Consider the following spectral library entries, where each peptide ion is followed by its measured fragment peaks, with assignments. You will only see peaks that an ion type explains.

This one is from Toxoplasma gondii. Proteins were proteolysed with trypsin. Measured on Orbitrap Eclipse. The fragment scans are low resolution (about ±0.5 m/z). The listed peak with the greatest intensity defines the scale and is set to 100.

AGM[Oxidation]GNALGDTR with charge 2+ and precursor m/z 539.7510
[86.1] 79 (Imm-L/I)
[129.1] 100 (b2)
[175.1] 60 (y1)
[276.2] 91 (y2)
[391.2] 22 (y3)
[495.4] 21 (y10-H2O^2)
[561.3] 80 (y5)
[632.4] 21 (y6)
[746.4] 26 (y7)
[803.5] 65 (y8)
[804.5] 23 (y8 isotope)
How sure: high, 99%